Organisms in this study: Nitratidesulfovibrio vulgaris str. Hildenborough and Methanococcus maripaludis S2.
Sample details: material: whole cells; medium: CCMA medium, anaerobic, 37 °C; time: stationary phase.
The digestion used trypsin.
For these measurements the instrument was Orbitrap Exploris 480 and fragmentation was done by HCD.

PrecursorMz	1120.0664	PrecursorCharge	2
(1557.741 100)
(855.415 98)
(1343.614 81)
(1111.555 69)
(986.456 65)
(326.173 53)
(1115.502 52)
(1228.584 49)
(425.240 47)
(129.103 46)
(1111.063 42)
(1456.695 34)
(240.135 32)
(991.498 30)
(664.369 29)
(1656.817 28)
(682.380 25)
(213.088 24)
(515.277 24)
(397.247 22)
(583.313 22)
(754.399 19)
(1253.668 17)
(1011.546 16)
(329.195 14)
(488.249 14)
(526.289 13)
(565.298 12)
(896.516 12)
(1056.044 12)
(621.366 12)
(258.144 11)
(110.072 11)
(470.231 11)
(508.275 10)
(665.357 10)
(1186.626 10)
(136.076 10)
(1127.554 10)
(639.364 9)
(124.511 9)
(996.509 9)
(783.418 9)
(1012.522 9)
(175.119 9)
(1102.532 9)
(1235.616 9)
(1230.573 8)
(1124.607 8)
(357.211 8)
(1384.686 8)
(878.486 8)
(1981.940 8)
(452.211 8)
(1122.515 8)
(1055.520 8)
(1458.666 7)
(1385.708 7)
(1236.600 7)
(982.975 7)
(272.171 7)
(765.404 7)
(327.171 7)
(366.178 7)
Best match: EKPDLVTLDLEMPNEWGPR - almost certain, 99%
PTMs: none
Chemical formula: C99H155N25O32S
Calculated monoisotopic mass: 2238.0991 Da
Precursor mass error: +8.6 ppm
Intensity explained: 79%
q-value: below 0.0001
Source protein: DNA-binding response regulator (DVU_0259, Q72FF5)
Residues: 45-63
Taxon: Nitratidesulfovibrio vulgaris
Fragment annotation: 1557.741 is y13+, 855.415 is y7+, 1343.614 is y11+, 1111.555 is prec-NH3++, 986.456 is y8+, 326.173 is int. PDL, 1115.502 is y9+, 1228.584 is y10+, 425.240 is int. PDLV, 1111.063 is prec-H2O++, 1456.695 is y12+, 240.135 is b2-H2O+, 991.498 is y17++, 664.369 is b6-H2O+, 1656.817 is y14+, 682.380 is b6+, 213.088 is int. PD, 515.277 is y4+, 583.313 is b5+, 1253.668 is b11+, 1011.546 is b9+, 329.195 is y3+, 526.289 is int. PDLVT, 565.298 is b5-H2O+, 896.516 is b8+, 258.144 is b2+, 470.231 is b4+, 665.357 is b6-NH3+, 783.418 is b7+, 175.119 is y1+, 1124.607 is b10+, 1384.686 is b12+, 878.486 is b8-H2O+, 1981.940 is y17+, 452.211 is b4-H2O+, 1055.520 is y18++, 982.975 is y17-NH3++, 272.171 is y2+, 765.404 is b7-H2O+